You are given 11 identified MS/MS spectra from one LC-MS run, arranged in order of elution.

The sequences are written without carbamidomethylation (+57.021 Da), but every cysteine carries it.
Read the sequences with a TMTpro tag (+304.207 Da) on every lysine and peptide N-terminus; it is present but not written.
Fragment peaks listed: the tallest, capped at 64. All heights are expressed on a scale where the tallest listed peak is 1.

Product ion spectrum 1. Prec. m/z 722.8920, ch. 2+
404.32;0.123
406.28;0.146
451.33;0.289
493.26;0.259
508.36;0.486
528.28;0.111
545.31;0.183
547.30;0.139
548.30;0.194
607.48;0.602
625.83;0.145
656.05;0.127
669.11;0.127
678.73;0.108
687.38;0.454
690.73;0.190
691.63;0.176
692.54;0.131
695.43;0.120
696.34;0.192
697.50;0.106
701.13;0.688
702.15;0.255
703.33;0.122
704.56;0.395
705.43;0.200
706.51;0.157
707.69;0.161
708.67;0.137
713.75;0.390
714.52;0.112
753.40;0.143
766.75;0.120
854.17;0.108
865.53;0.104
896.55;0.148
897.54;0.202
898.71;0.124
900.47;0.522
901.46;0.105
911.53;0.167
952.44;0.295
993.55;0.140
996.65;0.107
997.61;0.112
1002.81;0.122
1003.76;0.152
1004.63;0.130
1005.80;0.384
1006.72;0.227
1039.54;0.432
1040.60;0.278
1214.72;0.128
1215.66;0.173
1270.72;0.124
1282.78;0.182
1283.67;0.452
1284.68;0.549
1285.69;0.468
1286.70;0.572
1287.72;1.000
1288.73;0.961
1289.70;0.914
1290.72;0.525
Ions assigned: 545.31 y5 | 952.44 y8 | 1039.54 y9 | 406.28 b1 | 493.26 b2 | 753.40 b4 | 900.47 b5 | 997.61 b6 | 1270.72 b9 | 528.28 y5-NH3 | 713.75 prec-H2O^2+ | 901.46 b5 iso1 | 1040.60 y9 iso1
Plausible peptides:
#1 TSPYFPTTAR [90%]
Chemical formula: C60[13C]7H102N14[15N]2O19; Mass error: +0.8 ppm; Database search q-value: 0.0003; Neutral mass: 1443.769 Da; Residues the ladder does not order: P3-Y4, T7-A9

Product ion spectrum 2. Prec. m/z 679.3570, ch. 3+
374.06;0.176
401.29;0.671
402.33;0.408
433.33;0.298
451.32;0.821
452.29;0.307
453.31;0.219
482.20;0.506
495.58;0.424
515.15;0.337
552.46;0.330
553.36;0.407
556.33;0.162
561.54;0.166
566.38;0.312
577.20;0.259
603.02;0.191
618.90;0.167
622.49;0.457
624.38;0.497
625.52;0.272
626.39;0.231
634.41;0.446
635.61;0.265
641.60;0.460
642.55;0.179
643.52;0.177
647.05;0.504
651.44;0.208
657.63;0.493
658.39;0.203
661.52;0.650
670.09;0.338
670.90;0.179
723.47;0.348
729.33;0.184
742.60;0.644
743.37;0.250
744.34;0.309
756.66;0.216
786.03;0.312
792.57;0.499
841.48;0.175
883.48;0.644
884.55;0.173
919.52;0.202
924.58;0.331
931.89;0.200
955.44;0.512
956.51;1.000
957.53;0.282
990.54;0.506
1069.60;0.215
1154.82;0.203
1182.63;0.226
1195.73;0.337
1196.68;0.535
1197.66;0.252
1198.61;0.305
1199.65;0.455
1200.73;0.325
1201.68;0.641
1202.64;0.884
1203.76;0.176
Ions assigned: 482.20 y4 | 553.36 y5 | 624.38 y6 | 723.47 y7 | 883.48 y8 | 634.41 b3 | 919.52 b6 | 990.54 b7 | 577.20 b8^2+ | 657.63 b9^2+ | 742.60 b11^2+ | 931.89 b15^2+ | 884.55 y8 iso1
Plausible peptides:
#1 VETIGDAYCVAAGLHR [99%]
Chemical formula: C82[13C]7H143N23[15N]2O27S; Mass error: +0.5 ppm; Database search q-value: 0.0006; Neutral mass: 2035.049 Da; Residues the ladder does not order: V1-T3, I4-D6, G13-H15

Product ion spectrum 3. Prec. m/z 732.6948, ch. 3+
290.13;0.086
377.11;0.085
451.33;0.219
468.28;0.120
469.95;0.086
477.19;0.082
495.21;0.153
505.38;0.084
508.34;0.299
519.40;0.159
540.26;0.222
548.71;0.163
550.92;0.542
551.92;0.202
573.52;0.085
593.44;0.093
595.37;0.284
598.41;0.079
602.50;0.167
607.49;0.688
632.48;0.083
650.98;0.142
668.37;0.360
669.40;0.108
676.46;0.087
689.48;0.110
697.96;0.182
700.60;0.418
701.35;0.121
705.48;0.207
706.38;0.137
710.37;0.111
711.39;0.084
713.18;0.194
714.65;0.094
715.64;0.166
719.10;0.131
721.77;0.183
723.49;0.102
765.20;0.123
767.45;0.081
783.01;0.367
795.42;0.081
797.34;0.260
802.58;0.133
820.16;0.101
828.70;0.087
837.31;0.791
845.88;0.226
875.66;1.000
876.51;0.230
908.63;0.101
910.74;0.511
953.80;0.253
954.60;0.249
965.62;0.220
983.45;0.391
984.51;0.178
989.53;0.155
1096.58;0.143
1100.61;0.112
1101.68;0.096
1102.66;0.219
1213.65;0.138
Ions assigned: 290.13 y2 | 377.11 y3 | 540.26 y4 | 668.37 y5 | 797.34 y6 | 983.45 y7 | 1096.58 y8 | 548.71 y8^2+ | 650.98 y10^2+ | 795.42 b4 | 1100.61 b7 | 550.92 b7^2+ | 1213.65 b8 | 607.49 b8^2+ | 700.60 b9^2+ | 765.20 b10^2+ | 910.74 b12^2+ | 598.41 b8-H2O^2+ | 767.45 a4 | 669.40 y5 iso1 | 984.51 y7 iso1 | 1101.68 b7 iso1
Plausible peptides:
#1 QYQATGFLWEQYSDR [98%]
Chemical formula: C94[13C]7H143N23[15N]2O30; Mass error: +0.8 ppm; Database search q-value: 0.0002; Neutral mass: 2195.063 Da; Residues the ladder does not order: Q1-A4, G6-F7, D14-R15

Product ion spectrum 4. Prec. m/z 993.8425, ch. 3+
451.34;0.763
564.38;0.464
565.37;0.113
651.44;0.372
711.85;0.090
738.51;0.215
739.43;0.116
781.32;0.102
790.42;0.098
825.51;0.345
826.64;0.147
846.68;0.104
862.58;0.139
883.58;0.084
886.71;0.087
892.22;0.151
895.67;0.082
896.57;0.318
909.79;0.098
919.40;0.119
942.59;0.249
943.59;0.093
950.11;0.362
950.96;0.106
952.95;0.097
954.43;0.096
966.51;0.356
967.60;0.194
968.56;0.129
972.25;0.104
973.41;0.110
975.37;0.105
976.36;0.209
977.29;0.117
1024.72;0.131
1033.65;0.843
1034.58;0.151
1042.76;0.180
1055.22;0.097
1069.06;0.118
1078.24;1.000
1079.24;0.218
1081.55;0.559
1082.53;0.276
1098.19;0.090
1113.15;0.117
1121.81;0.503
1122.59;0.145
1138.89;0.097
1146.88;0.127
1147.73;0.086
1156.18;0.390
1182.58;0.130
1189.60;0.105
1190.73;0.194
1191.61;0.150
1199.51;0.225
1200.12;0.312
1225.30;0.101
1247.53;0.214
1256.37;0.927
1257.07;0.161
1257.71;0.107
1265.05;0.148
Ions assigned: 451.34 y1 | 564.38 y2 | 651.44 y3 | 738.51 y4 | 825.51 y5 | 896.57 y6 | 950.11 y15^2+ | 966.51 b6 | 1081.55 b7 | 892.22 b13^2+ | 942.59 b14^2+ | 1042.76 b16^2+ | 1078.24 b17^2+ | 1121.81 b18^2+ | 1265.05 b21^2+ | 1033.65 b16-H2O^2+ | 1069.06 b17-H2O^2+ | 1156.18 b19-H2O^2+ | 1199.51 b20-H2O^2+ | 1256.37 b21-H2O^2+ | 565.37 y2 iso1 | 826.64 y5 iso1 | 967.60 b6 iso1 | 1082.53 b7 iso1
Plausible peptides:
#1 AFSENLDPEDSCLTSLASSSLK [90%]
Chemical formula: C115[13C]14H209N27[15N]4O46S; Mass error: +0.6 ppm; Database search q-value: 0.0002; Neutral mass: 2978.506 Da; Residues the ladder does not order: A1-L6, P8-L13, S15-L16

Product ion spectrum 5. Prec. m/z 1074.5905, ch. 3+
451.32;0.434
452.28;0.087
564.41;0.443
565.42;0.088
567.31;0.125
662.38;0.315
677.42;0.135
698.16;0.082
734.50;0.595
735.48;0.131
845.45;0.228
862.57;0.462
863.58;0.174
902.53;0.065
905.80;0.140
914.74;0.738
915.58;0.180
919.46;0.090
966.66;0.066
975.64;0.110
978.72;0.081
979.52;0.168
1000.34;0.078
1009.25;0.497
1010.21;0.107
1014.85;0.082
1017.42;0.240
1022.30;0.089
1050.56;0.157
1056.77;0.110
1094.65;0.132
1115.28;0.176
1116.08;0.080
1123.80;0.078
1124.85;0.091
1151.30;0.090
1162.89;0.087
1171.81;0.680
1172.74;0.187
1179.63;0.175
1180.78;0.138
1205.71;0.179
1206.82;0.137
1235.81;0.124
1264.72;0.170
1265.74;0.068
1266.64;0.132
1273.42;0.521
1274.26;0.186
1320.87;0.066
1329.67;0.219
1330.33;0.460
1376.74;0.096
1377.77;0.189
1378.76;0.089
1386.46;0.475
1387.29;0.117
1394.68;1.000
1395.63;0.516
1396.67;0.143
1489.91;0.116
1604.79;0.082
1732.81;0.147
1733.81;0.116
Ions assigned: 451.32 y1 | 564.41 y2 | 677.42 y3 | 734.50 y4 | 862.57 y5 | 975.64 y6 | 1205.71 y8 | 1489.91 y11 | 914.74 y14^2+ | 978.72 y15^2+ | 1022.30 y16^2+ | 662.38 b3 | 979.52 b6 | 1050.56 b7 | 1179.63 b8 | 1266.64 b9 | 1394.68 b10 | 1604.79 b12 | 1732.81 b13 | 1009.25 b16^2+ | 1273.42 b21^2+ | 1329.67 b22^2+ | 1386.46 b23^2+ | 845.45 y5-NH3 | 1376.74 b10-H2O | 1115.28 b18-H2O^2+ | 1171.81 b19-H2O^2+ | 1235.81 b20-H2O^2+ | 1320.87 b22-H2O^2+ | 452.28 y1 iso1 | 565.42 y2 iso1 | 735.48 y4 iso1 | 863.58 y5 iso1 | 1206.82 y8 iso1 | 1395.63 b10 iso1 | 1733.81 b13 iso1
Plausible peptides:
#1 VEEPGYAESQPLQGQVETLQGLLK [99%]
Chemical formula: C131[13C]14H235N31[15N]4O46; Mass error: +0.6 ppm; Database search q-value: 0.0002; Neutral mass: 3220.750 Da; Residues the ladder does not order: V1-E3, P4-Y6, P11-L12, G14-V16, E17-T18

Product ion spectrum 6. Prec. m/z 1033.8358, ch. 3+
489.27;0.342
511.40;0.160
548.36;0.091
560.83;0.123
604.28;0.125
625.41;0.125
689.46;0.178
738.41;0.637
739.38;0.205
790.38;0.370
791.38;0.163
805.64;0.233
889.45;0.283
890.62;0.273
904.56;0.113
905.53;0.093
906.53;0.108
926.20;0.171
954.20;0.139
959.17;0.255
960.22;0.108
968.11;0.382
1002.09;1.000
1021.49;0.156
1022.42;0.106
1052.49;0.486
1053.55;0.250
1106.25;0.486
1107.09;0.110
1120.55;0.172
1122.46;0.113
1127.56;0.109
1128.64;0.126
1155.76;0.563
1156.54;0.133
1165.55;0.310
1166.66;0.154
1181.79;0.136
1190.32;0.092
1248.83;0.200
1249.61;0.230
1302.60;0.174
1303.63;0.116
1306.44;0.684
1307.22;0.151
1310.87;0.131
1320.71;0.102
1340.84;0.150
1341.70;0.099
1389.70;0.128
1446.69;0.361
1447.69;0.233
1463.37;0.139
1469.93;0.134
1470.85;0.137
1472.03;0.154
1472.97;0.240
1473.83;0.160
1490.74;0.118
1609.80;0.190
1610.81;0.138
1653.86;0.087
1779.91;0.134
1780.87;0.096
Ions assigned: 489.27 y3 | 604.28 y4 | 790.38 y5 | 889.45 y6 | 1052.49 y7 | 1165.55 y8 | 1302.60 y9 | 1389.70 y10 | 1446.69 y11 | 1609.80 y12 | 805.64 y12^2+ | 1779.91 y14 | 926.20 y15^2+ | 1181.79 y20^2+ | 1340.84 y23^2+ | 738.41 b4 | 906.53 b6 | 1021.49 b7 | 511.40 b7^2+ | 1120.55 b8 | 1249.61 b9 | 625.41 b9^2+ | 1320.71 b10 | 689.46 b11^2+ | 1490.74 b12 | 1653.86 b13 | 968.11 b16^2+ | 1106.25 b18^2+ | 1155.76 b19^2+ | 1248.83 b20^2+ | 1306.44 b21^2+ | 1463.37 b23^2+ | 959.17 b16-H2O^2+ | 739.38 b4 iso1 | 791.38 y5 iso1 | 1022.42 b7 iso1 | 1053.55 y7 iso1 | 1166.66 y8 iso1 | 1447.69 y11 iso1 | 1610.81 y12 iso1 | 1780.87 y14 iso1
Plausible peptides:
#1 DGFNPADVEAGLYGSHLYVWDWQR [99%]
Chemical formula: C137[13C]7H200N34[15N]2O41; Mass error: +0.3 ppm; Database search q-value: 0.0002; Neutral mass: 3098.486 Da; Residues the ladder does not order: G2-N4, P5-A6, W22-Q23

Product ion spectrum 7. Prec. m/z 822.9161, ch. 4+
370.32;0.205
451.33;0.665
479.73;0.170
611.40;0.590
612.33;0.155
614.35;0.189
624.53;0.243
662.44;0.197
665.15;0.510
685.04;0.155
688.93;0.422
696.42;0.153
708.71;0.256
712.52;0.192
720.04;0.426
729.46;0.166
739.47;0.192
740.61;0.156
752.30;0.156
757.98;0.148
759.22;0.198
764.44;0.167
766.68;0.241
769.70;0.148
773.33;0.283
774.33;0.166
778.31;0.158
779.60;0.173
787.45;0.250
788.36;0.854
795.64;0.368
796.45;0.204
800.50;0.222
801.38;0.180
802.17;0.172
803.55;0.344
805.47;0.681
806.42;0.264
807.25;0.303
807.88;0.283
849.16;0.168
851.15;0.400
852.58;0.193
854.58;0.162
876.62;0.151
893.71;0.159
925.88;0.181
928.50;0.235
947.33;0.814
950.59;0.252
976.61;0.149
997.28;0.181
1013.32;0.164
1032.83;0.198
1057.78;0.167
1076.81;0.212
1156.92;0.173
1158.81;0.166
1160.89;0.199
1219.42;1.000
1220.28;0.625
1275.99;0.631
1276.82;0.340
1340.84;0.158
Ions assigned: 451.33 y1 | 611.40 y2 | 739.47 y3 | 370.32 y3^2+ | 852.58 y4 | 752.30 y16^3+ | 876.62 y19^3+ | 662.44 b3 | 1057.78 b15^2+ | 1219.42 b18^2+ | 1275.99 b19^2+ | 612.33 y2 iso1
Plausible peptides:
#1 MIIEDETEFCGEELLHSVLQCK [90%]
Chemical formula: C130[13C]14H232N30[15N]4O46S3; Mass error: -0.6 ppm; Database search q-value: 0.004; Neutral mass: 3287.635 Da; Residues the ladder does not order: M1-I3, E4-E6, T7-L15, H16-V18

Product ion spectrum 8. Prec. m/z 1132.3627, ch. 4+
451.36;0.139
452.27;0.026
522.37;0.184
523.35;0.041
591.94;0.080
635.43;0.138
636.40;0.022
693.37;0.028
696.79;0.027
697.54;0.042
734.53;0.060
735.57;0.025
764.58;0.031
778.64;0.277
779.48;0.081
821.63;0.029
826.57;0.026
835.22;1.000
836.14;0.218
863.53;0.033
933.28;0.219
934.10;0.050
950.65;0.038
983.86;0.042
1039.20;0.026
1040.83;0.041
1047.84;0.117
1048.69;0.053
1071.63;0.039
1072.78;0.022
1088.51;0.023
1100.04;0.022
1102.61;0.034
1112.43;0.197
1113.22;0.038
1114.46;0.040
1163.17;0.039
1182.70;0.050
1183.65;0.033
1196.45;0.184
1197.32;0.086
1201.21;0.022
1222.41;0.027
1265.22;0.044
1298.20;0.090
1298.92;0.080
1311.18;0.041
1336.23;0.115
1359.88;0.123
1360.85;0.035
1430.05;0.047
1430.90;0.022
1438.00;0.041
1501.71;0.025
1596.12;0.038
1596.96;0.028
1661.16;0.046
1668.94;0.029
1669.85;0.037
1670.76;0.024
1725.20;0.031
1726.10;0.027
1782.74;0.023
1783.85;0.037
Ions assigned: 451.36 y1 | 522.37 y2 | 635.43 y3 | 734.53 y4 | 863.53 y5 | 950.65 y6 | 1182.70 b8 | 591.94 b8^2+ | 778.64 b11^2+ | 1668.94 b12 | 835.22 b12^2+ | 933.28 b14^2+ | 1047.84 b16^2+ | 1112.43 b17^2+ | 1196.45 b19^2+ | 452.27 y1 iso1 | 523.35 y2 iso1 | 636.40 y3 iso1 | 735.57 y4 iso1 | 1183.65 b8 iso1 | 1669.85 b12 iso1
Plausible peptides:
#1 LTLLHNGEPLYIPVTQEPAPMTEDLLEEQSEVLAK [99%]
Chemical formula: C191[13C]14H331N43[15N]4O64S; Mass error: +1.2 ppm; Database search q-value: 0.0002; Neutral mass: 4525.422 Da; Residues the ladder does not order: L1-E8, P9-Y11, P13-V14, T15-Q16, P18-A19, P20-Q29

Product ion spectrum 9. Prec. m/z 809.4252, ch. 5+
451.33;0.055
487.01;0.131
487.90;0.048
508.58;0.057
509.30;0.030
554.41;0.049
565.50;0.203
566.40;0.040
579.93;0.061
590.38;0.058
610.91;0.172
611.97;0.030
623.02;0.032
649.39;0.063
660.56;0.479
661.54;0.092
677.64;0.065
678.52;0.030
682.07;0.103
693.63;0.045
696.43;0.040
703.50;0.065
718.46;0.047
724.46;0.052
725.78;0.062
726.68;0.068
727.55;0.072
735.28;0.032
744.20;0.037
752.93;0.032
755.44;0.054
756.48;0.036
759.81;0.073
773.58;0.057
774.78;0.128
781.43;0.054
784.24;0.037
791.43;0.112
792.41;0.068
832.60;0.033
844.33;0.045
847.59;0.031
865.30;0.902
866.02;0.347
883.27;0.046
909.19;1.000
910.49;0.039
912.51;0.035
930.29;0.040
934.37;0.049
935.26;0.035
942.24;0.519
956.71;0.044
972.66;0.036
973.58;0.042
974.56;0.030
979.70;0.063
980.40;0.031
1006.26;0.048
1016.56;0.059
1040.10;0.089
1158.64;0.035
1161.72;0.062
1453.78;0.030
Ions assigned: 451.33 y1 | 956.71 y15^2+ | 1006.26 y16^2+ | 865.30 y21^3+ | 909.19 y22^3+ | 942.24 y23^3+ | 590.38 b3 | 703.50 b4 | 832.60 b5 | 610.91 b8^2+ | 660.56 b9^2+ | 774.78 b11^2+
Plausible peptides:
#1 DAVLEDCLVMPDQEIVFPLDMGIVGHVAHSK [90%]
Chemical formula: C167[13C]14H290N40[15N]4O53S3; Mass error: +0.8 ppm; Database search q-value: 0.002; Neutral mass: 4042.090 Da; Residues the ladder does not order: D1-V3, D6-L8, D12-I15, F17-S30

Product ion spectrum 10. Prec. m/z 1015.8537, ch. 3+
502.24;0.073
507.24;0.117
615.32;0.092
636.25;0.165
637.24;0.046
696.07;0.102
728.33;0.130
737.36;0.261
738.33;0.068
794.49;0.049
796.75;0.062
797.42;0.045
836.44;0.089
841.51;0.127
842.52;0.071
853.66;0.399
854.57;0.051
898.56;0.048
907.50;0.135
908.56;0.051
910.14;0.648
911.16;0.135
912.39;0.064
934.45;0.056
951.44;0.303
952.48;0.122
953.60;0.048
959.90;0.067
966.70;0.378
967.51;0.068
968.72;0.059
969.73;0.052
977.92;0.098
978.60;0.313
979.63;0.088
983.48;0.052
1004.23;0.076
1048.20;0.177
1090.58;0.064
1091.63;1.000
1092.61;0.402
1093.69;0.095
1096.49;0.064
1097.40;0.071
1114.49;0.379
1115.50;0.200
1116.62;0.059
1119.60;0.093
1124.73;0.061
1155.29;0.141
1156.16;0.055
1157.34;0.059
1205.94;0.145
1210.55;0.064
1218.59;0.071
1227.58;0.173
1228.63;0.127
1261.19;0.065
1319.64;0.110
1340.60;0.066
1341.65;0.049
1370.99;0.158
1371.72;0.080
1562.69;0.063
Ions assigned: 507.24 y4 | 636.25 y5 | 737.36 y6 | 836.44 y7 | 951.44 y8 | 1114.49 y9 | 1227.58 y10 | 1340.60 y11 | 977.92 y17^2+ | 794.49 b5 | 907.50 b6 | 978.60 b7 | 1091.63 b8 | 1319.64 b10 | 696.07 b11^2+ | 853.66 b14^2+ | 910.14 b15^2+ | 966.70 b16^2+ | 1048.20 b17^2+ | 1155.29 b19^2+ | 1205.94 b20^2+ | 1370.99 b23^2+ | 934.45 y8-NH3 | 1210.55 y10-NH3 | 1218.59 y22-H2O^2+ | 1261.19 b21-H2O^2+ | 637.24 y5 iso1 | 738.33 y6 iso1 | 908.56 b6 iso1 | 952.48 y8 iso1 | 979.63 b7 iso1 | 1092.61 b8 iso1 | 1115.50 y9 iso1 | 1228.63 y10 iso1 | 1341.65 y11 iso1
Plausible peptides:
#1 GTETTLALPMASDLLLYDVTENSMR [99%]
Chemical formula: C125[13C]7H218N30[15N]2O45S2; Mass error: +0.7 ppm; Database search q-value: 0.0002; Neutral mass: 3044.539 Da; Residues the ladder does not order: G1-T5, P9-M10, S12-L14, N22-S23, M24-R25

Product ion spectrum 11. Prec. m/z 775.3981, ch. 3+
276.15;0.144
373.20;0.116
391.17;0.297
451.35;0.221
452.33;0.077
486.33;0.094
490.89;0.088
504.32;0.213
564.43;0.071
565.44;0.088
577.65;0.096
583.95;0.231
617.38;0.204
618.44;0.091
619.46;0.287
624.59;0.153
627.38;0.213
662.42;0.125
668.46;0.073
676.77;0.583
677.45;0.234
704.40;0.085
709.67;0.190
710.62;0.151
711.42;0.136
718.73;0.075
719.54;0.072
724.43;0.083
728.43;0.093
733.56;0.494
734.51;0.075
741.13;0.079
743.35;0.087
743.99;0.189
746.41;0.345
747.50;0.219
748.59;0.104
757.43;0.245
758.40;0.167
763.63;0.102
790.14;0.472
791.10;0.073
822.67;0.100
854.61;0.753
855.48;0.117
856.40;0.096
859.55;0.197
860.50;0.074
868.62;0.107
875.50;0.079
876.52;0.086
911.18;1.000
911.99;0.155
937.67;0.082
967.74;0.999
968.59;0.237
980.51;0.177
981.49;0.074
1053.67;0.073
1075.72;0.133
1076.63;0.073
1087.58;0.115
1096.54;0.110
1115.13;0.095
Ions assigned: 276.15 y2 | 391.17 y3 | 504.32 y4 | 617.38 y5 | 746.41 y6 | 859.55 y7 | 1087.58 y9 | 704.40 b4 | 980.51 b6 | 619.46 b8^2+ | 676.77 b9^2+ | 733.56 b10^2+ | 790.14 b11^2+ | 854.61 b12^2+ | 911.18 b13^2+ | 967.74 b14^2+ | 1075.72 b16^2+ | 373.20 y3-H2O | 486.33 y4-H2O | 728.43 y6-H2O | 724.43 b10-H2O^2+ | 618.44 y5 iso1 | 860.50 y7 iso1 | 981.49 b6 iso1
Plausible peptides:
#1 DGLNEM(+15.99)WADLLELIDTR [90%]
Chemical formula: C95[13C]7H163N23[15N]2O34S; Mass error: +1.5 ppm; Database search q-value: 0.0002; Neutral mass: 2323.172 Da; Residues the ladder does not order: D1-N4, E5-M6, W7-A8

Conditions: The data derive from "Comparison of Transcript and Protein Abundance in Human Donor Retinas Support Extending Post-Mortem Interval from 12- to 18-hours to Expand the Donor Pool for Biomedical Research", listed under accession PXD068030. Sample species: Homo sapiens. The study tested whether extending the post-mortem interval from 12 to 18 hours changes transcript and protein abundance in human donor retinas. Paired eyes from 7 donors were used: the right eye retina was preserved at 12 hours and the left eye at 18 hours. Proteins were measured by TMTpro 16-plex quantitative proteomics, with all samples in one multiplex split into high-pH fractions. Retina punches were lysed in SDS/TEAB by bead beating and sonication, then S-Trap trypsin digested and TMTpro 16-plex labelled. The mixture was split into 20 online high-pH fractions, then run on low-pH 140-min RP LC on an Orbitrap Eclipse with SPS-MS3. Recorded for this sample: material: retina (macular punch inferior to fovea); mixed in multiplex: post-mortem interval 12 h and 18 h, 7 donors; fraction: high pH fraction 27% acetonitrile. Enzymatic digestion was performed using trypsin. Instrument used: Orbitrap Eclipse. Fragmentation used: CID. Fragment masses are of low resolution, good to about 0.5 m/z.